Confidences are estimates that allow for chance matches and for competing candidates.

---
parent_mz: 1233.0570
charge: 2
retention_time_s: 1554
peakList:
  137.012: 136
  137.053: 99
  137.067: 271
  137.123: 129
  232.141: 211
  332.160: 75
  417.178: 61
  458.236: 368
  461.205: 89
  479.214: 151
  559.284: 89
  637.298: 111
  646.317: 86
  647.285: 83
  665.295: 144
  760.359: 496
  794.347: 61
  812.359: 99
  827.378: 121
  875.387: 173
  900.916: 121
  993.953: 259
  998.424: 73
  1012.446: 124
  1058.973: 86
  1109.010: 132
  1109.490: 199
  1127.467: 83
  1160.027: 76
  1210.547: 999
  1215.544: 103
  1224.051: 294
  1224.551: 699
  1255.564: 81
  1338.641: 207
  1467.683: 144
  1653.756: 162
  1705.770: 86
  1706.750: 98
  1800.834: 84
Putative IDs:
1) FTTEWFGEEKPTHDNSTPEGR (99%)
Modifications: none | Theoretical neutral mass: 2464.0931 Da | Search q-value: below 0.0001 | Protein: OmpA/MotB domain protein (Celly_1728, F0RBD0) | Location: 188-208 | Organism: Cellulophaga lytica
Fragment assignments: y2 at 232.141, y4 at 458.236, y5 at 559.284, y6 at 646.317, y7 at 760.359, y8 at 875.387, y9 at 1012.446, y11 at 1210.547, y12 at 1338.641, y13 at 1467.683, y15 at 1653.756, y15^2+ at 827.378, y16^2+ at 900.916, y17^2+ at 993.953, b4 at 479.214, b5 at 665.295, b6 at 812.359, b8 at 998.424, b9 at 1127.467, b10 at 1255.564, b3-18 at 332.160, b4-18 at 461.205, b5-18 at 647.285, b6-18 at 794.347, a5 at 637.298, precursor-18^2+ at 1224.051, precursor-17^2+ at 1224.551, int TEW at 417.178

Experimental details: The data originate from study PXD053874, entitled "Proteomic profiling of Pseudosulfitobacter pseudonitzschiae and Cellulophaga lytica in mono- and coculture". Species in the dataset: Cellulophaga lytica and Pseudosulfitobacter pseudonitzschiae. The protease here was trypsin. The mass spectrometer used was Orbitrap Exploris 480, with HCD as the fragmentation method.